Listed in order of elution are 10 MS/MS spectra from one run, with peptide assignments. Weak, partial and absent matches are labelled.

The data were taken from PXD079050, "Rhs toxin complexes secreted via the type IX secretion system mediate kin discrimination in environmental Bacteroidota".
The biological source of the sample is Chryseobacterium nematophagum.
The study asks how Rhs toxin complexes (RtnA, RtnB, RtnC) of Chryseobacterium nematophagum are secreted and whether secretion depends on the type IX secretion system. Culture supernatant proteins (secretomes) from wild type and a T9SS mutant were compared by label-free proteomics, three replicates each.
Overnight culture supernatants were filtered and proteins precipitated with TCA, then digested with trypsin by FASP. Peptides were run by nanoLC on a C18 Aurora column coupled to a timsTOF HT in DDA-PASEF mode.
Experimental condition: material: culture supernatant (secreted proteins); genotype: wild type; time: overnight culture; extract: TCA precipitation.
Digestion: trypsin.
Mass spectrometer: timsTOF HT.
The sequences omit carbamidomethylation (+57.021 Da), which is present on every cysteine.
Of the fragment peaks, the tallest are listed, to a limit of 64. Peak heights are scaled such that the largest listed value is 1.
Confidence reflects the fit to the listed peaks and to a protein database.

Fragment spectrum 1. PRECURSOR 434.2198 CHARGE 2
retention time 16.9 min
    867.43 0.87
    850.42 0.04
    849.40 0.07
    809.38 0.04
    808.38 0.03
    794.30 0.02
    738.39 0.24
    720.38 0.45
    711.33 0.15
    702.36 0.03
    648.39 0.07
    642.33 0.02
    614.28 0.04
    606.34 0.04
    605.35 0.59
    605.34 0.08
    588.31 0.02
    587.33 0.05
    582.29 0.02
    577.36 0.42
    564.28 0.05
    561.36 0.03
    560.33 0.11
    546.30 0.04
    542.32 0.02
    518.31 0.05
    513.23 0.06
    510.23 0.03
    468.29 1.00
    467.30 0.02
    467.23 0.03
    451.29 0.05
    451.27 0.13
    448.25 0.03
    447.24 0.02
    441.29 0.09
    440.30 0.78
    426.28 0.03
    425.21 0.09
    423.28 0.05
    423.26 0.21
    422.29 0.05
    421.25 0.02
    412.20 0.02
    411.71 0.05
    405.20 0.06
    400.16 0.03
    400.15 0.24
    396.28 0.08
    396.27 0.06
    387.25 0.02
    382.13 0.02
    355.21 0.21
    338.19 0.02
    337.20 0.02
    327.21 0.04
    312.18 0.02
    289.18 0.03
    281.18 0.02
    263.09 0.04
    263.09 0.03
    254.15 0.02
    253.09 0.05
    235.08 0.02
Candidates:
  RPTIHDE (confident)
Explained intensity: 72%; Backbone bonds with an ion: 6 of 6; Source protein: CHAP domain-containing protein (D1632_15870, A0A3M7L8V7); Species: Chryseobacterium nematophagum
Explained peaks:
int(HD)	253.09
y2+	263.09
a3+	327.21
b3-H2O+	337.20
b3-NH3+	338.19
b3+	355.21
y3-H2O+	382.13
y3+	400.15
prec-H2O++	425.21
a4+	440.30
b4-NH3+	451.27
int(TIHD)	467.23
b4+	468.29
y4+	513.23
int(PTIHD)	564.28
a5+	577.36
b5+	605.35
y5+	614.28
b6-H2O+	702.36
y6+	711.33
b6+	720.38
prec+	867.43

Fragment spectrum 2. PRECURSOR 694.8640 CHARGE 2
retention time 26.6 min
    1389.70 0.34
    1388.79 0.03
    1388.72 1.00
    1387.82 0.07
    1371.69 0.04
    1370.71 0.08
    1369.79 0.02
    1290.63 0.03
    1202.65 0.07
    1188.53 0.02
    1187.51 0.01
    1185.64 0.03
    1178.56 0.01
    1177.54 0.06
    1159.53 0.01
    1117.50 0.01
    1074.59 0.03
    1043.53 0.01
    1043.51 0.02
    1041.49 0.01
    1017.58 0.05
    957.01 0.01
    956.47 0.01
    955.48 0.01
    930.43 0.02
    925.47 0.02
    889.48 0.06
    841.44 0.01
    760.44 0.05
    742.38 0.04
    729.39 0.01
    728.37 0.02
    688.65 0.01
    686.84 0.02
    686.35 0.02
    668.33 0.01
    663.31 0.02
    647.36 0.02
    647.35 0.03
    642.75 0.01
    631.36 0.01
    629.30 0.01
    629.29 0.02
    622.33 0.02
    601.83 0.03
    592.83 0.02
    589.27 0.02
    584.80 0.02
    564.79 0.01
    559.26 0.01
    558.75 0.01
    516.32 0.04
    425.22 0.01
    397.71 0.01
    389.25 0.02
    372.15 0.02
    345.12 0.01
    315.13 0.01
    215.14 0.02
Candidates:
  GQ(deam)QGKEIMGLQAK (probable)
Explained intensity: 58%; Backbone bonds with an ion: 9 of 12
Explained peaks:
b3+	315.13
b4+	372.15
y5+	516.32
y11-H2O++	592.83
y11++	601.83
b6+	629.29
y6+	647.35
prec-NH3++	686.35
b7+	742.38
y7+	760.44
y8+	889.48
b9+	930.43
y9+	1017.58
b10+	1043.53
y10+	1074.59
y11-NH3+	1185.64
y11+	1202.65
prec+	1388.72

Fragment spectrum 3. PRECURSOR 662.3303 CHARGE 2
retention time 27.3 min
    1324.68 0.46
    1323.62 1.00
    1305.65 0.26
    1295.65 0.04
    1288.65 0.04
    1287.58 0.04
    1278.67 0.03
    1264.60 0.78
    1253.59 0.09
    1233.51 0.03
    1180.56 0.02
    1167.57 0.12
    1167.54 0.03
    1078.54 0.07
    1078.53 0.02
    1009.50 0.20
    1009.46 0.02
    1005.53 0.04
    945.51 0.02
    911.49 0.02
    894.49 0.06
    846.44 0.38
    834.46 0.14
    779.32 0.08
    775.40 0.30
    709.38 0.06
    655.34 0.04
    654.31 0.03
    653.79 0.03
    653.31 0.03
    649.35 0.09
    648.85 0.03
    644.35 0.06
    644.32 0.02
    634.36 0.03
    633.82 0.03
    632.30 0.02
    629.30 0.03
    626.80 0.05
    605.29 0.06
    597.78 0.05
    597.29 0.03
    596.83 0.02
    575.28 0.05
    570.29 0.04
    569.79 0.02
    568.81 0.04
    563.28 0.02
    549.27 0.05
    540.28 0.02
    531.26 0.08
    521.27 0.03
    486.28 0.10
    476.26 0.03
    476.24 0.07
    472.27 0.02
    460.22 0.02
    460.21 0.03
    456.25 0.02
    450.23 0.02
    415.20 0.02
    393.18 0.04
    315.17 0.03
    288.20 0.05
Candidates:
  GVGTYAIGQ(deam)GTNGK (likely)
  GVGTYAIGQGTN(deam)GK (unlikely)
Positional isomers that this scan does not fully resolve.
Explained peaks (first sequence):
b4+	315.17
int(GTYA)	393.18
y9-NH3++	415.20
b5-H2O+	460.22
y5+	476.24
a6+	521.27
b6-H2O+	531.26
b6+	549.27
y12-H2O++	575.28
y6+	605.29
y13++	633.82
b7-H2O+	644.35
y8+	775.40
y9+	846.44
y10+	1009.50
y12+	1167.57

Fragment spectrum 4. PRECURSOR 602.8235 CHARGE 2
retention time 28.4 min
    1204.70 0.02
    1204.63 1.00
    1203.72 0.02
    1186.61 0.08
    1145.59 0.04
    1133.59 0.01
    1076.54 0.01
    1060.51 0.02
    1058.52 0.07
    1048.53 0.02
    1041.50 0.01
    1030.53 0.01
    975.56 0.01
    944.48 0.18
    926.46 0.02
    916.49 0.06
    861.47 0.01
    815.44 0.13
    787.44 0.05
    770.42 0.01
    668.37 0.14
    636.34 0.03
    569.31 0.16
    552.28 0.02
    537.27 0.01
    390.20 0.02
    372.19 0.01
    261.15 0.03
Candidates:
  RPTVN(deam)VFENK (probable)
Explained intensity: 88%; Backbone bonds with an ion: 6 of 9
Explained peaks:
y2+	261.15
y3-H2O+	372.19
y3+	390.20
y4+	537.27
b5-NH3+	552.28
b5+	569.31
y5+	636.34
b6+	668.37
a7+	787.44
b7+	815.44
a8+	916.49
b8+	944.48
y9-H2O+	1030.53
b9-NH3+	1041.50
y9+	1048.53
b9+	1058.52
prec+	1204.63

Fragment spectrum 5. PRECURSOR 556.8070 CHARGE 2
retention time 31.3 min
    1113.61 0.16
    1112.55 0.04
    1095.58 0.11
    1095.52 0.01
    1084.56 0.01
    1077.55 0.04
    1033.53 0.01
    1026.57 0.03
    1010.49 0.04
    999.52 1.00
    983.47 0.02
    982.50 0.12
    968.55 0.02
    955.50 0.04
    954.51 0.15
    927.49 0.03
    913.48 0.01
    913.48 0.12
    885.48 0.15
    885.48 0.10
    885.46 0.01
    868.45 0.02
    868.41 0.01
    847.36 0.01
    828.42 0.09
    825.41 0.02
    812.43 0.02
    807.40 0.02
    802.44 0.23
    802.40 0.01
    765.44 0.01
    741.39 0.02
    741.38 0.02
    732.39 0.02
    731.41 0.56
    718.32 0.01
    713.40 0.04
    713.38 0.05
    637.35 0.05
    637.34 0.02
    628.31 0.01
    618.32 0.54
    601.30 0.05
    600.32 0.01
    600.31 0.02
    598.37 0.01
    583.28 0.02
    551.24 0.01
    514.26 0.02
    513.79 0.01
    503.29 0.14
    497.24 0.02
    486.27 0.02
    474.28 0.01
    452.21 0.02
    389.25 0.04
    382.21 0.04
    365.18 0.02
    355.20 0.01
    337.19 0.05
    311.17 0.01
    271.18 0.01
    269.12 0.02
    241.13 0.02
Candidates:
  INT(-h2o)ALDNTLR (probable)
Explained intensity: 65%; Backbone bonds with an ion: 8 of 9; Source protein: Type IX secretion system protein PorV domain-containing protein (D1631_08170, A0A3M7LDE2); Species: Chryseobacterium nematophagum
Explained peaks:
int(NT(-h2o)A)	269.12
y2-NH3+	271.18
b3+	311.17
b4-NH3+	365.18
b4+	382.21
y3+	389.25
y4-NH3+	486.27
y4+	503.29
y5-H2O+	600.31
y5-NH3+	601.30
y5+	618.32
y6-H2O+	713.40
y6+	731.41
y7+	802.44
b8-H2O+	807.40
b8+	825.41
y8-NH3+	868.45
y8+	885.48
y9-NH3+	982.50
y9+	999.52

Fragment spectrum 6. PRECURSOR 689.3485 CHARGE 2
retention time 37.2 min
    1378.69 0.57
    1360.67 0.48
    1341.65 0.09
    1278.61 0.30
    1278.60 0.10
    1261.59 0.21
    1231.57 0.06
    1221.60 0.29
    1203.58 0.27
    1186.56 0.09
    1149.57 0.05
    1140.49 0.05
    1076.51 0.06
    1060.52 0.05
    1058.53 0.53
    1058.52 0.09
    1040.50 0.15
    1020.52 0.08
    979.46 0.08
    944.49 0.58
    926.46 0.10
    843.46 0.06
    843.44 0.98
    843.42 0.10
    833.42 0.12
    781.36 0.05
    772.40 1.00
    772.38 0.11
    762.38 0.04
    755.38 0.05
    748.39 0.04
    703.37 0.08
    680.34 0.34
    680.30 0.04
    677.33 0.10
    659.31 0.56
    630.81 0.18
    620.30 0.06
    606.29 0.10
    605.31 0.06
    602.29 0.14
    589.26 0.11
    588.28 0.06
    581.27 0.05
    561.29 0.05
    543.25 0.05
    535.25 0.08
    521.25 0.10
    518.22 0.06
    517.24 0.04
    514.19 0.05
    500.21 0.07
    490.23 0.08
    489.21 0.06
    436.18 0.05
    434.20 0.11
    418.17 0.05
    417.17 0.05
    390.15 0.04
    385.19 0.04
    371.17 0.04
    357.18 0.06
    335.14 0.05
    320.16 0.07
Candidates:
  VGYNTAINGPFN(-nh3)K (possible)
  VGYNTAIN(-nh3)GPFNK (unlikely)
Positional isomers that this scan does not fully resolve.
Explained peaks (first sequence):
b3+	320.16
int(GYN)	335.14
b4-NH3+	417.17
b4+	434.20
int(GYNT)	436.18
b5-H2O+	517.24
b5-NH3+	518.22
y10-NH3++	521.25
b5+	535.25
b6-H2O+	588.28
b6-NH3+	589.26
y11-H2O++	602.29
b6+	606.29
y12-H2O++	630.81
y6+	659.31
prec-H2O++	680.34
y7-NH3+	755.38
y7+	772.40
b8+	833.42
y8+	843.44
y9-H2O+	926.46
y9+	944.49
y10+	1058.52
y11-H2O+	1203.58
y11+	1221.60
b12+	1231.57
y12-NH3+	1261.59
y12+	1278.61

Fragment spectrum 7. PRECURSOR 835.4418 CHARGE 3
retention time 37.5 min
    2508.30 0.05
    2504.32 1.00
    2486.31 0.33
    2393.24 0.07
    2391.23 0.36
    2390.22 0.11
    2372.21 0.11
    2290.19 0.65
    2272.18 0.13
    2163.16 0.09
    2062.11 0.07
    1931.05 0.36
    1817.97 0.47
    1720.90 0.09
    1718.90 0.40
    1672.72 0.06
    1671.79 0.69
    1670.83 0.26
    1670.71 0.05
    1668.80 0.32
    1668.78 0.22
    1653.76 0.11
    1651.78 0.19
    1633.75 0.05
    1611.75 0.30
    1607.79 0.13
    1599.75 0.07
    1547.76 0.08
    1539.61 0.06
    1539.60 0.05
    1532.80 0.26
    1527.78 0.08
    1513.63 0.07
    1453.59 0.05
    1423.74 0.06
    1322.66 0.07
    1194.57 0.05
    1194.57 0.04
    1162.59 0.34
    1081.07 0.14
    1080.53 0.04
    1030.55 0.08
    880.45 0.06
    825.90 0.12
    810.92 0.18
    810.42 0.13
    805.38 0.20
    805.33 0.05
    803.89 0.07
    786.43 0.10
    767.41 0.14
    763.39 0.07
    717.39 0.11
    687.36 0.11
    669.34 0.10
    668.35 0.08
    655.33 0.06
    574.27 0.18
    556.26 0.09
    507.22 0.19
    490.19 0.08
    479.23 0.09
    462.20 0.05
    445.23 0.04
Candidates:
  LTETELVVSPLKGGPADEQ(deam)TYKK (probable)
Explained intensity: 47%; Backbone bonds with an ion: 11 of 22
Explained peaks:
b4+	445.23
b5-H2O+	556.26
b5+	574.27
b6-H2O+	669.34
b6+	687.36
b7+	786.43
y15++	810.42
y15++ iso1	810.92
y19++	1030.55
y20++	1081.07
y11+	1194.57
y12+	1322.66
y14+	1532.80
y16+	1718.90
y17+	1817.97
y18+	1931.05
y21-H2O+	2272.18
y21+	2290.19
y22+	2391.23
prec+	2504.32

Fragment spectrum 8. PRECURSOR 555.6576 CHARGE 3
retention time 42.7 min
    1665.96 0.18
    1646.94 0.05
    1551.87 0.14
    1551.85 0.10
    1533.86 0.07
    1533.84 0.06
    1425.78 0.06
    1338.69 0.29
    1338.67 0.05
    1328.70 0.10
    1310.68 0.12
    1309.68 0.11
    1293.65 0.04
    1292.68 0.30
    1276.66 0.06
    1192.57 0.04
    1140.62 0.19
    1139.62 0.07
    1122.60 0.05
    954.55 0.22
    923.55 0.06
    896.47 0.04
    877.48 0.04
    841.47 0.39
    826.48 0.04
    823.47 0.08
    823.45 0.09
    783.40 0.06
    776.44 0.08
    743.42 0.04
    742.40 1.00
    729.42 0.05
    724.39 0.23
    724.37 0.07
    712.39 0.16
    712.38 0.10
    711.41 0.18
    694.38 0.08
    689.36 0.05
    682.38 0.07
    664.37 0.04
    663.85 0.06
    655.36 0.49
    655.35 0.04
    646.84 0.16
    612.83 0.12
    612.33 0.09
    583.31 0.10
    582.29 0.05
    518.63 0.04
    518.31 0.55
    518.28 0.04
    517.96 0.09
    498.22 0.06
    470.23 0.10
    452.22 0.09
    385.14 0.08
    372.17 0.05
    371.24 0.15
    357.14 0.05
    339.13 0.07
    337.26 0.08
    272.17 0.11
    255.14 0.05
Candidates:
  IKLST(-h2o)GELVSHFVPR (likely)
  IKLSTGE(-h2o)LVSHFVPR (unlikely)
Positional isomers that this scan does not fully resolve.
Source protein: Uncharacterized protein (D1632_05035, A0A3M7LFH3); Species: Chryseobacterium nematophagum
Explained peaks (first sequence):
y2-NH3+	255.14
y2+	272.17
b3-H2O+	337.26
int(ST(-h2o)GE)	357.14
y3+	371.24
int(SHF)	372.17
y14+++	517.96
y4+	518.31
y11++	612.33
y11++ iso1	612.83
y12-H2O++	646.84
y5+	655.36
b7-NH3+	694.38
b7+	711.41
y13++	712.39
y6-H2O+	724.39
y6+	742.40
y14++	776.44
y7-H2O+	823.45
y7+	841.47
b9+	923.55
y8+	954.55
y10-H2O+	1122.60
y10+	1140.62
y12-H2O+	1292.68
y12-NH3+	1293.65
y12+	1310.68
y14-H2O+	1533.86
y14+	1551.87

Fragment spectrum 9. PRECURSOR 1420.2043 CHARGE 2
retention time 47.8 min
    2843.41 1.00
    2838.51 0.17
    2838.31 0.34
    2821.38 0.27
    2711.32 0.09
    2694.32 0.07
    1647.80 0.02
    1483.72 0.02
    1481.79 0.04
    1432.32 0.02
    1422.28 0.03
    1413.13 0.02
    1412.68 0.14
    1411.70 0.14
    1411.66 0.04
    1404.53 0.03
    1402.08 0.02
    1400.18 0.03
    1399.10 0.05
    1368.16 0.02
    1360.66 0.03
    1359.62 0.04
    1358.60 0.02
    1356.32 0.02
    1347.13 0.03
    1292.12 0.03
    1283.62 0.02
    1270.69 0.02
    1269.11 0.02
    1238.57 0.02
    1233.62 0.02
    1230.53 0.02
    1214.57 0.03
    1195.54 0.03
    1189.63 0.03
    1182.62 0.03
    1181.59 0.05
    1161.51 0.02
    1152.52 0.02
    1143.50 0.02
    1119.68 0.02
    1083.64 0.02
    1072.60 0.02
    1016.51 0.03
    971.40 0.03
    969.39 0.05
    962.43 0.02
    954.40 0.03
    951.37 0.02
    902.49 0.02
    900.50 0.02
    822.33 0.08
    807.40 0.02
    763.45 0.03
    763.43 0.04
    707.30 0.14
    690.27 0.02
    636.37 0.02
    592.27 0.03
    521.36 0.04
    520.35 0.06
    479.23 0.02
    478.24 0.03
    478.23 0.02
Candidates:
  KFSDNDDFIIYPNPTTAHQDIFIK (confident)
Explained intensity: 24%; Backbone bonds with an ion: 13 of 23
Explained peaks:
b4+	478.23
y4+	520.35
b5+	592.27
b6-NH3+	690.27
b6+	707.30
y6+	763.43
b7+	822.33
y7+	900.50
b8-H2O+	951.37
b8+	969.39
y20++	1181.59
b10+	1195.54
y11+	1270.69
b23++	1347.13
prec-NH3++	1411.70
y13+	1481.79
y23-NH3+	2694.32
y23+	2711.32

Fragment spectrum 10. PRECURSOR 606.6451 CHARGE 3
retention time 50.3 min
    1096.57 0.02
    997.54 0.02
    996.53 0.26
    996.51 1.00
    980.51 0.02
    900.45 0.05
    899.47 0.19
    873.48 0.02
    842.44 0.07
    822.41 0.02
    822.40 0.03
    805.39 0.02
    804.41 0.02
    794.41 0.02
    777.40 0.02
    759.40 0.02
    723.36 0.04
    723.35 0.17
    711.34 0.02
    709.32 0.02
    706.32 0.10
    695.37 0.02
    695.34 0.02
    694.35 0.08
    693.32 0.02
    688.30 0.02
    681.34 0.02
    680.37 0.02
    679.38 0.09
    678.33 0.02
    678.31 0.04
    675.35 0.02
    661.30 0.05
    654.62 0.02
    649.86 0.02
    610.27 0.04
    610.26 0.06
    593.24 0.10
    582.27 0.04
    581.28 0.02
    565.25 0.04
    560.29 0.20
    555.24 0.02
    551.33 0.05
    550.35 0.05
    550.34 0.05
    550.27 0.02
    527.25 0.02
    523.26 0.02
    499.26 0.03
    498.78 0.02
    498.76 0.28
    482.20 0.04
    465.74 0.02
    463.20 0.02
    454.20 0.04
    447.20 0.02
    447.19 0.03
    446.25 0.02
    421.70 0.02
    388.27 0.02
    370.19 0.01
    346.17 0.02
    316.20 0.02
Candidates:
  IQGFNYVPGYEYVLR (confident)
Explained intensity: 59%; Backbone bonds with an ion: 8 of 14
Explained peaks:
b4+	446.25
int(PGYE)	447.19
int(QGFN)	447.20
y8++	498.76
y4+	550.34
b5+	560.29
y11-NH3++	678.33
y5+	679.38
b6-NH3+	706.32
int(PGYEYV)	709.32
b6+	723.35
b7-H2O+	804.41
b7-NH3+	805.39
b7+	822.41
y6+	842.44
y7+	899.47
y8+	996.51